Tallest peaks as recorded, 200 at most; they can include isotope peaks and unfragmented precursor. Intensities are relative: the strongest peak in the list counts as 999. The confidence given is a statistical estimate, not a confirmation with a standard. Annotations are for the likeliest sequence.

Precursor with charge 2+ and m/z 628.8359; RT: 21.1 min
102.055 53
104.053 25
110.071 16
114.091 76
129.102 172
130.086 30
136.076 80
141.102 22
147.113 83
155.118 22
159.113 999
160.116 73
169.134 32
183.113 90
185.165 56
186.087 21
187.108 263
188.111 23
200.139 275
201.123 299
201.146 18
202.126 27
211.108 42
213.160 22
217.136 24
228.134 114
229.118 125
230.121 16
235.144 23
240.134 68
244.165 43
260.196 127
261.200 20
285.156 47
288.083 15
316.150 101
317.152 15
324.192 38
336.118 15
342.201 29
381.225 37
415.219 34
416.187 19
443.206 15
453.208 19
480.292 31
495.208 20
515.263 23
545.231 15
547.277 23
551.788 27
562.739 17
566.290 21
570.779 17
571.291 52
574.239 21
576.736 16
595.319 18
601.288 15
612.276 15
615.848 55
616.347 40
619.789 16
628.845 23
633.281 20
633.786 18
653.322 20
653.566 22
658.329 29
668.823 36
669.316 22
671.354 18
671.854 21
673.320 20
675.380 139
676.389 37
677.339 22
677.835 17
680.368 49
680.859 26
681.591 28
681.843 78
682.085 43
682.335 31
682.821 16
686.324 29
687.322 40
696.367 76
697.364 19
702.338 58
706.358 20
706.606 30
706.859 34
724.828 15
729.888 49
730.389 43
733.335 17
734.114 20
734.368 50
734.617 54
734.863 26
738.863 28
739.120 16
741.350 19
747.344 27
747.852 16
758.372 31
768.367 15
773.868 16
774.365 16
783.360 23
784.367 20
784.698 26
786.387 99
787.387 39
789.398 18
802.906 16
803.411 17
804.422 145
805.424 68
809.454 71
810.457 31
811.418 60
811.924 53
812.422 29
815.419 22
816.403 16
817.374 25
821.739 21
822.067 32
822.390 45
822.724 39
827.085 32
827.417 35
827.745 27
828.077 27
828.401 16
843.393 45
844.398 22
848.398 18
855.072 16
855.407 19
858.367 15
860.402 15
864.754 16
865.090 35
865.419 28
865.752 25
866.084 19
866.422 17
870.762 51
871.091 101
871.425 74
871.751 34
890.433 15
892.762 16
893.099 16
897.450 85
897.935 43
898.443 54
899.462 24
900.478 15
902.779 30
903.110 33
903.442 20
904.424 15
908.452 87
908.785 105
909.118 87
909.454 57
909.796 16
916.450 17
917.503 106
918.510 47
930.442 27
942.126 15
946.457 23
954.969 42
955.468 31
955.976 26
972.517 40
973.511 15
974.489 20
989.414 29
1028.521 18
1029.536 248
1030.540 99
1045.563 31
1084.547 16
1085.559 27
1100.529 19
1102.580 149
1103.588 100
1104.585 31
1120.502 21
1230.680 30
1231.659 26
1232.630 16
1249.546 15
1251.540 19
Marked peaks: 110.071 immonium H, 129.102 y1-H2O, 130.086 y1-NH3, 136.076 immonium Y, 147.113 y1, 200.139 a2, 211.108 b2-NH3, 228.134 b2, 244.165 y2, 285.156 b3, 381.225 y3, 480.292 y4, 595.319 y5, 696.367 y6, 697.364 y6+i, 809.454 y7, 810.457 y7+i, 972.517 y8, 1029.536 y9, 1030.540 y9+i
First choice: NIGYLTDVHPK
ID confidence: confident, 99%
Next best: none found
Mods: none | Elemental formula: C57H89N15O17 | Calculated monoisotopic mass: 1255.6561 Da | Precursor error: +0.9 ppm | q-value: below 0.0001 | From protein: D-3-phosphoglycerate dehydrogenase (Amuc_0705, B2UQ07) | Location: 248-258 | Organism: Akkermansia muciniphila | Measured neutral mass: 1255.657 Da

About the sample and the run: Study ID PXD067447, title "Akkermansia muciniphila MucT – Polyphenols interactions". Material from Akkermansia muciniphila ATCC BAA-835 was analysed. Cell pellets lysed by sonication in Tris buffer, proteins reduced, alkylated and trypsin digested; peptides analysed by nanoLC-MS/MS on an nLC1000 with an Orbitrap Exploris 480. Recorded for this sample: strain: MucT (ATCC BAA-835); material: cells; medium: basal medium; treatment: vehicle control; time: 21 h. The proteins had been digested by trypsin. Acquisition: HCD on Orbitrap Exploris 480.